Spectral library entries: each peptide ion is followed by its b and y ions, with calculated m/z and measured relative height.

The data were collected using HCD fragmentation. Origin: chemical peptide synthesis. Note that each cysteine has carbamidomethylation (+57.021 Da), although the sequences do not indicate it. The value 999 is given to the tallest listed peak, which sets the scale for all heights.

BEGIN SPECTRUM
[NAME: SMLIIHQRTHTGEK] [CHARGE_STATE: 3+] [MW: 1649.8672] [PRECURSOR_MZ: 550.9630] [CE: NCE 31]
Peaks
> 147.1128=40 y1
> 219.0798=370 b2
> 332.1638=190 b3
> 333.1768=60 y3
> 434.2245=60 y4
> 445.2479=30 b4
> 478.7491=50 y8++
> 547.2785=300 y9++
> 571.2834=10 y5
> 603.8206=519 y10++
> 660.3625=619 y11++
> 672.3311=20 y6
> 695.3909=10 b6
> 716.9046=999 y12++
> 752.8881=30 b13++
> 782.4249=40 y13++
> 828.4323=20 y7
> 956.4908=40 y8
> 1093.5497=30 y9
> 1206.6338=10 y10
END SPECTRUM

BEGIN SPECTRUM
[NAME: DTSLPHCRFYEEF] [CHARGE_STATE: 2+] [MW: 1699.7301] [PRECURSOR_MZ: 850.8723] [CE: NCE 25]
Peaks
> 166.0863=59 y1
> 217.0819=59 b2
> 295.1288=29 y2
> 304.1139=176 b3
> 417.1980=59 b4
> 424.1714=59 y3
> 557.7585=59 b9++
> 587.2347=29 y4
> 594.2505=59 y8++
> 639.2902=147 b10++
> 642.7770=999 y9++
> 651.3097=59 b6
> 699.3190=147 y10++
> 703.8115=441 b11++
> 742.8350=176 y11++
> 768.3328=852 b12++
> 793.3588=294 y12++
> 811.3403=29 b7
> 890.4043=59 y6
> 967.4414=29 b8
> 1050.4349=118 y7
> 1114.5099=29 b9
> 1187.4939=88 y8
> 1277.5731=59 b10
> 1284.5466=588 y9
END SPECTRUM

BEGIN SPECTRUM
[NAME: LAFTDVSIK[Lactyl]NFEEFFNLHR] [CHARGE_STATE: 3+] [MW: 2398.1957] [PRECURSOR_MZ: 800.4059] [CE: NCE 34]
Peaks
> 175.1190=919 y1
> 185.1284=771 b2
> 312.1779=470 y2
> 332.1969=172 b3
> 425.2619=211 y3
> 539.3049=420 y4
> 548.2715=93 b5
> 686.3733=391 y5
> 776.8808=299 y11++
> 833.4229=733 y12++
> 833.4417=733 y6
> 876.9388=228 y13++
> 926.4730=99 y14++
> 962.4843=704 y7
> 1091.5269=843 y8
> 1238.5953=748 y9
> 1352.6382=999 y10
> 1552.7543=660 y11
> 1665.8384=126 y12
> 1752.8704=107 y13
END SPECTRUM

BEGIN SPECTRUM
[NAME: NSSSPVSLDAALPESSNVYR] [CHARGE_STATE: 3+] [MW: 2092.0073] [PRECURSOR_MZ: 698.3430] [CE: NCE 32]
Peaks
> 175.1190=90 y1
> 202.0822=80 b2
> 338.1823=30 y2
> 476.2302=340 y8++
> 572.2675=50 b6
> 638.3256=20 y5
> 659.2995=20 b7
> 725.3577=270 y6
> 854.4003=140 y7
> 859.4414=10 y16++
> 887.4105=70 b9
> 951.4531=999 y8
> 958.4476=50 b10
> 1029.4847=60 b11
> 1064.5371=50 y9
> 1135.5742=30 y10
> 1321.6383=20 y12
> 1434.7223=10 y13
END SPECTRUM

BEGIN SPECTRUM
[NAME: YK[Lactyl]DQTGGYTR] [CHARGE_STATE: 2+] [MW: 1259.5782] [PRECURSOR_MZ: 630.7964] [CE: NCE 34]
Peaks
> 175.1190=86 y1
> 276.1666=44 y2
> 364.1867=162 b2
> 439.2299=23 y3
> 479.2137=96 b3
> 496.2514=53 y4
> 549.2647=26 y9++
> 553.2729=243 y5
> 607.2722=10 b4
> 654.3206=247 y6
> 708.3199=4 b5
> 765.3414=106 b6
> 782.3792=334 y7
> 897.4061=999 y8
> 1097.5222=139 y9
END SPECTRUM